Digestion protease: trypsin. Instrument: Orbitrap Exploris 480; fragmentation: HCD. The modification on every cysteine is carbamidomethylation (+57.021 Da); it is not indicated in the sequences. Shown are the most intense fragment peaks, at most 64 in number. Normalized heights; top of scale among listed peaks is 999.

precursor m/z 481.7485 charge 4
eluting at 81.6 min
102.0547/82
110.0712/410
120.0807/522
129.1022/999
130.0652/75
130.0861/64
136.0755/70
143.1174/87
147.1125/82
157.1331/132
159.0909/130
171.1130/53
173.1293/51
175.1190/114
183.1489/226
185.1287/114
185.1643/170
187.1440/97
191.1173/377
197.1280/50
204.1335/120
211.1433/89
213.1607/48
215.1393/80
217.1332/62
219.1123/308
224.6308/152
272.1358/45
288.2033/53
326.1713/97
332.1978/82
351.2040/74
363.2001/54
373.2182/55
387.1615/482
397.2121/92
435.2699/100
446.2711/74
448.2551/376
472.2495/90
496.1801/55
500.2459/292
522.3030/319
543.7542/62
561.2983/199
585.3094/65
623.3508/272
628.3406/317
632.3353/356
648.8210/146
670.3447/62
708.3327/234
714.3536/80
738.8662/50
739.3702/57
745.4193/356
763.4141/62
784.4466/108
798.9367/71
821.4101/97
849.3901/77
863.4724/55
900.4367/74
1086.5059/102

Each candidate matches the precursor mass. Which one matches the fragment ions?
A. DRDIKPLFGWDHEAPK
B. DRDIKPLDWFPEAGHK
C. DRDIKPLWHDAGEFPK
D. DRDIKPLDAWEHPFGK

DRDIKPLDAWEHPFGK, listed as D. Matched ions (b and y): 9 for A, 9 for B, 10 for C and 17 for D.

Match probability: 0.99
Explained peaks:
Imm-E 102.0547
Imm-H 110.0712
Imm-F 120.0807
y1-H2O 129.1022
y1-NH3 130.0861
y1 147.1125
Imm-W 159.0909
y2 204.1335
y4^2 224.6308
b2 272.1358
int PLD 326.1713
y3 351.2040
b6^2 363.2001
b3 387.1615
y4 448.2551
a4 472.2495
b4 500.2459
y9^2 543.7542
y5 585.3094
b5 628.3406
y11^2 648.8210
y6 714.3536
b12^2 738.8662
b12^2 M+1 739.3702
y7 900.4367
y9 1086.5059
Probable second peptide in the scan: AFLADALSR (2+, m/z 482.27): y1 175.1190, b2 219.1123, b3 332.1978, y4 446.2711, y5 561.2983, y6 632.3353, y7 745.4193